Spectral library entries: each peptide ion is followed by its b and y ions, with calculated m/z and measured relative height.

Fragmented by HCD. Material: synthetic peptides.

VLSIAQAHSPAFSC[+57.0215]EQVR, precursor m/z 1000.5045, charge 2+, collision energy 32
175.119[13] y1
213.160[11] b2
274.187[2] y2
300.192[26] b3
402.246[8] y3
484.313[8] b5
531.289[4] y4
612.372[5] b6
659.304[8] y11(2+)
683.409[9] b7
691.319[4] y5
758.852[4] y13(2+)
778.351[12] y6
794.370[13] y14(2+)
820.468[16] b8
850.912[5] y15(2+)
894.428[11] y16(2+)
907.500[21] b9
925.420[7] y7
950.970[2] y17(2+)
996.457[5] y8
1093.510[100] y9
1180.542[65] y10
1317.600[52] y11
1388.638[29] y12
1516.696[11] y13
1587.733[12] y14
1598.763[2] b15

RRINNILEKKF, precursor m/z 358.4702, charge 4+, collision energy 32
166.086[2] y1
270.672[8] b4(2+)
294.181[12] y2
327.693[100] b5(2+)
384.235[17] b6(2+)
422.276[4] y3
440.777[5] b7(2+)
505.299[4] b8(2+)
551.319[3] y4
569.346[3] b9(2+)
654.379[2] b5
664.403[1] y5

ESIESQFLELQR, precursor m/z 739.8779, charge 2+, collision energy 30
175.119[30] y1
217.082[21] b2
303.178[21] y2
330.166[18] b3
416.262[32] y3
459.209[8] b4
545.304[46] y4
658.388[46] y5
805.457[79] y6
933.515[36] y7
1020.547[100] y8
1149.590[70] y9
1262.674[4] y10